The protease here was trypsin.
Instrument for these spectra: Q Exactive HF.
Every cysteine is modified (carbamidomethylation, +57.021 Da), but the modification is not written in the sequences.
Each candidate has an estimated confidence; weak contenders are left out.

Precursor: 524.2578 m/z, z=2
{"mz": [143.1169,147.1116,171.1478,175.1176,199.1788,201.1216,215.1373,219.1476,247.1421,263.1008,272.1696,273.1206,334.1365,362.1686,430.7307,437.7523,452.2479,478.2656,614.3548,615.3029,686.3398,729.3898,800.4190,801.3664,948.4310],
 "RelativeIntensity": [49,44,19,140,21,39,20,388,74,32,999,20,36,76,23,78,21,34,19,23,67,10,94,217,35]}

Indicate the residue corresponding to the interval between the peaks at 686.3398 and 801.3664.
Gap 115.0266: aspartate (D), residue mass 115.0269.

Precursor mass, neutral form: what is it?
Using (m/z − 1.00728) × 2, the mass is 1046.501 Da.

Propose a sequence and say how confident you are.
VFDALN(+0.98)DPR (95%)

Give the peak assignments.
175.1176 (y1); 272.1696 (y2); 615.3029 (y5); 686.3398 (y6); 801.3664 (y7); 948.4310 (y8); 247.1421 (b2); 362.1686 (b3); 219.1476 (a2); 263.1008 (internal-FD); 334.1365 (internal-FDA)

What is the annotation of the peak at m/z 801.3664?
m/z 801.3664 is y7: the last 7 residues (DALNDPR), charge 1+.

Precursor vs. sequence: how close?
Compared with the calculated m/z (524.2589), the error amounts to -2.1 ppm.